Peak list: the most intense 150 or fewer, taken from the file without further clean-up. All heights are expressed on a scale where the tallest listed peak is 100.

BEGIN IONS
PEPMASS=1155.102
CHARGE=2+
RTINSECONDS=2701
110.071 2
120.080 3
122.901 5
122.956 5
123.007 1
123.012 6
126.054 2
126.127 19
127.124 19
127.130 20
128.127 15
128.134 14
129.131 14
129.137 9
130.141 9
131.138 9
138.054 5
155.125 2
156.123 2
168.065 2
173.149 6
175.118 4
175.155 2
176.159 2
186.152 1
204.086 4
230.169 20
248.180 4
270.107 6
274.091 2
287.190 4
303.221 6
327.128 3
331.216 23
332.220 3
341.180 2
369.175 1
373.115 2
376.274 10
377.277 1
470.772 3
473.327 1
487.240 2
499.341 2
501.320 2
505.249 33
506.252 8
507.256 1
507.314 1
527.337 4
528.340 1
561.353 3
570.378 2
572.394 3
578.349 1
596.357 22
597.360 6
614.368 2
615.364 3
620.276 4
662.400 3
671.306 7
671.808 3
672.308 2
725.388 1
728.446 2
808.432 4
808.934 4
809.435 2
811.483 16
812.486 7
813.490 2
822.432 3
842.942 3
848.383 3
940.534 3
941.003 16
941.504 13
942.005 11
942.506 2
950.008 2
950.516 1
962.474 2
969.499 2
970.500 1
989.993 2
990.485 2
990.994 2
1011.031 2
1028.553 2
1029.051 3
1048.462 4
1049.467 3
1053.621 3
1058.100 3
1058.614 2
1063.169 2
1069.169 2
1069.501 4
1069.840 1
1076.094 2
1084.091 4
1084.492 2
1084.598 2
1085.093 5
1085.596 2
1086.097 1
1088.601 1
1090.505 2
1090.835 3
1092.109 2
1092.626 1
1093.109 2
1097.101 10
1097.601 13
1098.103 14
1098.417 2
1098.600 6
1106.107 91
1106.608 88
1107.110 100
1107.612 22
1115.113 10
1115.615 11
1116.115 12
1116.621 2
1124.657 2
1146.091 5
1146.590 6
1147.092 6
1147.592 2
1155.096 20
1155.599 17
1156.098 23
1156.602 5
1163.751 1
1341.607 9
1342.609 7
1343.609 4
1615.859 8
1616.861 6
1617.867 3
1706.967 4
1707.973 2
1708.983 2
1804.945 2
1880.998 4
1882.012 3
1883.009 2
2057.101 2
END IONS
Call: (tmt)-TPVS(ph)PLK(tmt)AEVEDGWSR
Posterior probability: 99%
Share of listed intensity explained: 70%
Bonds covered: 8 of 15
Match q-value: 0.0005
From protein: Ribosomal protein S6 kinase (rps6kb1a, A0A8N7UVV0)
Organism: Danio rerio
Residues whose order the peaks leave open: P2-V3, P5-K7, A8-E9, V10-E11, G13-S15
Ion assignments:
126.13: tag reporter
127.12: tag reporter
127.13: tag reporter
128.13: tag reporter
128.13: tag reporter
129.13: tag reporter
129.14: tag reporter
130.14: tag reporter
131.14: tag reporter
175.12: y1
230.17: whole tag
303.22: a1
331.22: b1
332.22: b1 13C
487.24: y4-H2O
499.34: a3
505.25: y4
506.25: y4 13C
507.26: y4 13C2
527.34: b3
528.34: b3 13C
596.36: b4-H3PO4
597.36: b4-H3PO4 13C
620.28: y5
808.43: y12++
808.93: y12++ 13C
809.44: y12++ 13C2
842.94: y13-H3PO4++
848.38: y7
941.00: y15-H3PO4++
941.50: y15-H3PO4++ 13C
942.01: y15-H3PO4++ 13C2
942.51: y15-H3PO4++ 13C3
989.99: y15++
1048.46: y9
1049.47: y9 13C
1106.11: prec-H3PO4++
1106.61: prec-H3PO4++ 13C
1107.11: prec-H3PO4++ 13C2
1107.61: prec-H3PO4++ 13C3
1146.09: prec-H2O++
1146.59: prec-H2O++ 13C
1147.09: prec-H2O++ 13C2
1147.59: prec-H2O++ 13C3
1155.10: prec++
1155.60: prec++ 13C
1156.10: prec++ 13C2
1156.60: prec++ 13C3
1163.75: b7-H3PO4
1615.86: y12
1616.86: y12 13C
1617.87: y12 13C2
1706.97: b12-H3PO4
1707.97: b12-H3PO4 13C
1708.98: b12-H3PO4 13C2
1804.95: b12
1881.00: y15-H3PO4
1882.01: y15-H3PO4 13C
1883.01: y15-H3PO4 13C2

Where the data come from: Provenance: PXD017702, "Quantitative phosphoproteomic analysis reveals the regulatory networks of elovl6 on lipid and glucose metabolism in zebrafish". The biological source of the sample is Danio rerio. Sample conditions: material: liver; extract: IMAC phosphopeptide enrichment; tmt mix: wild type and elovl6 knockout livers. The proteins underwent trypsin digestion. The fragmentation method was HCD, and the measurements were made on Q Exactive Plus.